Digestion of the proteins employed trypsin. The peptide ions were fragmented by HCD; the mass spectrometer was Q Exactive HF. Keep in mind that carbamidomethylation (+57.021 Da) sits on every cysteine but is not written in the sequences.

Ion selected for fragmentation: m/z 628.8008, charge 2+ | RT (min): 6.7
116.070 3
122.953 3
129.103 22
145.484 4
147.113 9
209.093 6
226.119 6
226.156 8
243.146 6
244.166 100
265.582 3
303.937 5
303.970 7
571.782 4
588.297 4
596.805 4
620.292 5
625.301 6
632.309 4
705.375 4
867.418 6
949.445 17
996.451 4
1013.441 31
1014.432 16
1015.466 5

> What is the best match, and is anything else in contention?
{"NKM(ox)EIHEDPK": "confident, 99%"}

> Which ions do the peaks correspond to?
129.10 y1-H2O | 147.11 y1 | 226.12 b2-NH3 | 226.16 y2-H2O | 243.15 b2 | 244.17 y2 | 571.78 y9++ | 596.81 p-CH4SO++ | 620.29 p-NH3++ | 625.30 y5 | 632.31 b5 | 705.38 b6-CH4SO | 867.42 y7 | 949.45 b8-CH4SO | 996.45 y8-H2O | 1013.44 b8

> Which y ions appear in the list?
y1, y2, y5, y7 and y9.

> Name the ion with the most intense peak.
m/z 244.166 = y2; the last 2 residues (PK), charge 1+.

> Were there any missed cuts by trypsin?
Yes, 1; the enzyme did not cut after K2.

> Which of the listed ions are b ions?
b2, b5 and b8.